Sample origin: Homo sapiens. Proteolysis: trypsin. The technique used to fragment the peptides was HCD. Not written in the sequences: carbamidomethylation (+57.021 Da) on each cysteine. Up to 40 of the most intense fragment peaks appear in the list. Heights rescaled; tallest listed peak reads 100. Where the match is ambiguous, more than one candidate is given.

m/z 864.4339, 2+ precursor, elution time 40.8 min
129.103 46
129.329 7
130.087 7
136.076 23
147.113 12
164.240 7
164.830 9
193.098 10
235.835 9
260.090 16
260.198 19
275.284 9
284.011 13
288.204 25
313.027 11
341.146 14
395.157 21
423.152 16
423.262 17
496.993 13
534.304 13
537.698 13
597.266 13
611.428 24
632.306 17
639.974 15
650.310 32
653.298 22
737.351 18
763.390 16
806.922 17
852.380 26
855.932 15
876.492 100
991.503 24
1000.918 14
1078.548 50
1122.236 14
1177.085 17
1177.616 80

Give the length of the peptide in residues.
The peptide is 15 residues long.

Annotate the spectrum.
876.492,y7
1177.616,y10
1078.548,y9
129.103,y1-H2O
650.310,b6
852.380,b8
991.503,y8
136.076,immonium Y
653.298,b12^2
395.157,a4
260.198,y2
737.351,b7
632.306,b6-H2O
423.262,y3
806.922,y14^2
423.152,b4
763.390,y13^2
260.090,b3
855.932,precursor-NH3^2
341.146,int. PEN
147.113,y1
130.087,y1-NH3

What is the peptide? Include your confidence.
DSGYKVSDPENLYLK
Reliability: very high

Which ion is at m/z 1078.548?
Ion: y9. m/z: 1078.548. Corresponds to the last 9 residues (SDPENLYLK), charge 1+.

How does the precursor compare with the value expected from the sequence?
Theoretical m/z 864.4280; mass error +6.9 ppm.

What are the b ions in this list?
b3, b4, b6, b7, b8 and b12.

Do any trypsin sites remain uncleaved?
1 skipped, after K5.